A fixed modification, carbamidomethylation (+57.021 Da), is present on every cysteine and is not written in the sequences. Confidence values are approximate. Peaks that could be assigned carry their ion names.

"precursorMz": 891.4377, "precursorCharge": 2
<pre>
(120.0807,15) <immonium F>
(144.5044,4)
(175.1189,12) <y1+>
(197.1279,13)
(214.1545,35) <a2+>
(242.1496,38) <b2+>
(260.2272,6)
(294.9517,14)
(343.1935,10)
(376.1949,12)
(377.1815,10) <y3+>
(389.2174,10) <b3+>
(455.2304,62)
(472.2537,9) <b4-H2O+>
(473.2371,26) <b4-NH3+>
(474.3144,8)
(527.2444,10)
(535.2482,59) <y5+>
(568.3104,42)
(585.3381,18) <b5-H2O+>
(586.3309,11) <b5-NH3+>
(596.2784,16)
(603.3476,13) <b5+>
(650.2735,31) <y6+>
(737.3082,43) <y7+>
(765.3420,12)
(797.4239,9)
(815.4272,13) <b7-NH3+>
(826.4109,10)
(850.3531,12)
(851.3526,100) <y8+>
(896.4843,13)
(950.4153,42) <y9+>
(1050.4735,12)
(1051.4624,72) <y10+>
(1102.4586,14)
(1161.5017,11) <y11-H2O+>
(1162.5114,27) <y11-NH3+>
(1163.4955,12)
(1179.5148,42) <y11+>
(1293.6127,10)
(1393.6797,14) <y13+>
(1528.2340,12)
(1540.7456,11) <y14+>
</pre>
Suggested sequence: QLFTLQTVNSN[Deamidated]GTSDR
Confidence: 0.99
Modifications: deamidation on N11 | Elemental formula: C74H120N22O29 | Explained intensity: 68% | Bonds covered: 11 of 15 | From protein: Ubiquitin carboxyl-terminal hydrolase 11 (USP11, P51784) | Precursor neutral mass: 1780.861 Da | Residues whose order the peaks leave open: Q1-L2, T4-L5, G12-T13, S14-D15

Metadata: The sample is from Homo sapiens. Peptides were generated by digestion with trypsin. Fragmentation mode: HCD.